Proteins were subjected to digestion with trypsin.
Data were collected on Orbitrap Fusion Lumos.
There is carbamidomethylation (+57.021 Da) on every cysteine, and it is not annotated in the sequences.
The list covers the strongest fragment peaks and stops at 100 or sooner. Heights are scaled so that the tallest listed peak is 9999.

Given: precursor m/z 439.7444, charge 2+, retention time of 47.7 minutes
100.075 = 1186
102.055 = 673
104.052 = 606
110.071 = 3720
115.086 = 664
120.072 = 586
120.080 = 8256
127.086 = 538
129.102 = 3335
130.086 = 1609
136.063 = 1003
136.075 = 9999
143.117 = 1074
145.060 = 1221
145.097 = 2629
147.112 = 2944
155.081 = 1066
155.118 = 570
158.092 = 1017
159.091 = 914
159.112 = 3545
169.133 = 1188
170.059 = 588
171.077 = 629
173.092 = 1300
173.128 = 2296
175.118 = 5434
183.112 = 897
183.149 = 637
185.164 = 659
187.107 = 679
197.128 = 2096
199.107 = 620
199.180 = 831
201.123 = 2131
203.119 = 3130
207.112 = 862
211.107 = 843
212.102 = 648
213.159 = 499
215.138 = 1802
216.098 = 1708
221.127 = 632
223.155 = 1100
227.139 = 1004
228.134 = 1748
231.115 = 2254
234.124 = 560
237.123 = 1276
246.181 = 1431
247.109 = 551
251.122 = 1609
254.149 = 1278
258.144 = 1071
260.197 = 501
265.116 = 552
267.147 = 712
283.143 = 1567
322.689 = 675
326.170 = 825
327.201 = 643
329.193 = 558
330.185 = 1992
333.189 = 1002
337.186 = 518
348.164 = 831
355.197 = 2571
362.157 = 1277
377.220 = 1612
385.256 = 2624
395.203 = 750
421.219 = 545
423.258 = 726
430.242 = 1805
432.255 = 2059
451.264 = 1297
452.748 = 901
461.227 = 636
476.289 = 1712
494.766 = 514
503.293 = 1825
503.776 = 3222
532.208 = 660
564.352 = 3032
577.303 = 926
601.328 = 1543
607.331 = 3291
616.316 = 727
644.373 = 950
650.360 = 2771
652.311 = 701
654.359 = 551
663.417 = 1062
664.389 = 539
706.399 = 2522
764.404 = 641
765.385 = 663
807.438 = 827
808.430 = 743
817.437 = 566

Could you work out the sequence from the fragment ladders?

Converting the precursor at m/z 439.7444 (2+) to neutral mass gives 877.474 Da.

y series read C-terminus first; origin at water plus a proton (19.018):
y1 147.112: +128.094 = K
y2 246.181: +99.069 = V
y3 377.220: +131.039 = M
y4 476.289: +99.069 = V
y5 607.331: +131.042 = M
y6 706.399: +99.068 = V
y7 807.438: +101.039 = T
MH+ minus the last y ion: 71.04 = A

Peptide matched to the spectrum: ATVMVMVK, computed mass 877.477 Da.

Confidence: 99%
Marked peaks: [(147.112, "y1"), (246.181, "y2"), (377.220, "y3"), (476.289, "y4"), (607.331, "y5"), (706.399, "y6"), (807.438, "y7"), (173.092, "b2"), (129.102, "y1-H2O"), (130.086, "y1-NH3"), (155.081, "b2-H2O"), (254.149, "b3-H2O"), (145.097, "a2"), (104.052, "imm(M)")]